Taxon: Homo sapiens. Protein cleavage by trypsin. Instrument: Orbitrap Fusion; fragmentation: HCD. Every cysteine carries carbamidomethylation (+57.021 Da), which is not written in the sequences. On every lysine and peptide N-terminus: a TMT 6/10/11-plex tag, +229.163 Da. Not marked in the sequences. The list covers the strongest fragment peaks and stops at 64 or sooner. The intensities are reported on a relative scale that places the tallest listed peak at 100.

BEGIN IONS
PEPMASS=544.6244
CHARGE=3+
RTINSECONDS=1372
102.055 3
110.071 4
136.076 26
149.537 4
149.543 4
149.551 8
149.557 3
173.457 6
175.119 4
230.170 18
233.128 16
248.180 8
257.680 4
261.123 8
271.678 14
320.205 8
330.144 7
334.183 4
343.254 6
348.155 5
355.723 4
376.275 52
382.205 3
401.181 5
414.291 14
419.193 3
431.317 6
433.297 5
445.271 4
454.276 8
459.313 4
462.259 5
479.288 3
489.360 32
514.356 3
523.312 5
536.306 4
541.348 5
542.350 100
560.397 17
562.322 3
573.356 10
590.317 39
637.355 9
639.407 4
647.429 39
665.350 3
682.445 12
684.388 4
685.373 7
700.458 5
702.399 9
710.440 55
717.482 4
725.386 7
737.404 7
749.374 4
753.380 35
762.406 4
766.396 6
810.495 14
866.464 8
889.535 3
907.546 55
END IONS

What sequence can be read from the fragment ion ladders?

The precursor m/z of 544.6244 at charge 3+ translates to a neutral mass of 1630.851 Da.

y ladder, read from the C-terminal end, beginning with water plus a proton (19.018):
y1 376.275: +357.257 = K(+229.16)
y2 523.312: +147.037 = M(+15.99)
y3 637.355: +114.043 = N
y4 766.396: +129.041 = E
The whole peptide (MH+) lies 865.46 above the last y ion, matching a stretch that the mass alone does not identify

Here is the b series, read from the N-terminus and starting from a proton (1.007):
b2 462.259: +461.252 = a gap that could be M + T, after taking off the terminal +229.16
b3 590.317: +128.058 = Q
b4 753.380: +163.063 = Y
b5 866.464: +113.084 = L/I

Partial sequence: <461.252>QYLENM[+15.9949]K. L is written for L/I.

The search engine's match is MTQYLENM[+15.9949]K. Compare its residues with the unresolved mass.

[+229.1629]-MT accounts for the 461.252 gap (calc. 461.251).
Whole peptide: calculated 1630.846 Da, measured 1630.851.

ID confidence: secure, 99%
Fragment annotation: 102.055 [Imm-E]; 136.076 [Imm-Y]; 230.170 [tag ion]; 376.275 [y1]; 459.313 [y2-CH4SO]; 462.259 [b2]; 523.312 [y2]; 562.322 [a3]; 573.356 [y3-CH4SO]; 590.317 [b3]; 637.355 [y3]; 702.399 [y4-CH4SO]; 725.386 [a4]; 749.374 [y4-NH3]; 753.380 [b4]; 766.396 [y4]; 866.464 [b5]